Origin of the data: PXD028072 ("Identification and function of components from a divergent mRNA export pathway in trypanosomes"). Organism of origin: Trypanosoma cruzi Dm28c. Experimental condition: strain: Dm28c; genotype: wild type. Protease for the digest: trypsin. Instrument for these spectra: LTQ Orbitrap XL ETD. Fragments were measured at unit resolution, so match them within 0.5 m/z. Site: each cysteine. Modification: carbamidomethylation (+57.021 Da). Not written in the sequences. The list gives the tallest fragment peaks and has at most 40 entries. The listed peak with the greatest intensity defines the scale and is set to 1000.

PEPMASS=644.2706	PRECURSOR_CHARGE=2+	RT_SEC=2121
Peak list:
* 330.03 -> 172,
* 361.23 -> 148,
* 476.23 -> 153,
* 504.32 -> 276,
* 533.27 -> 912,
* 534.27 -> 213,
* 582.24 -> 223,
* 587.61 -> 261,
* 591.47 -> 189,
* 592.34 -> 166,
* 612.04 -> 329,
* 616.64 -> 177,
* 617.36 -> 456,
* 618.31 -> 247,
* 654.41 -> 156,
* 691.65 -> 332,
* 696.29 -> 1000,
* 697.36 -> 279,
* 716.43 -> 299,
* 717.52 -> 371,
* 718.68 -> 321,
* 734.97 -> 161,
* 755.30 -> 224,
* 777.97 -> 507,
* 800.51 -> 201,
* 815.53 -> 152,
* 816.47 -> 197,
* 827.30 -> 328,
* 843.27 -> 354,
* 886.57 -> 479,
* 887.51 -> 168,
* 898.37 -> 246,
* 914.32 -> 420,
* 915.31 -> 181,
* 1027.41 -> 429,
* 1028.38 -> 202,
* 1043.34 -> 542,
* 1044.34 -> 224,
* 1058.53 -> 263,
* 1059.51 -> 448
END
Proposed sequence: LMEAM(ox)YGDEGR
Match probability: 75%
Other candidates: LM(ox)EAMYGDEGR, probability 20%
Measured neutral mass: 1286.527 Da
Ion assignments for the leading candidate:
y3	361.23
y4	476.23
y5	533.27
y6	696.29
y7	843.27
y8	914.32
y9	1043.34
y10++	587.61
b6	755.30
y5 isotope	534.27
y6 isotope	697.36
y8 isotope	915.31
y9 isotope	1044.34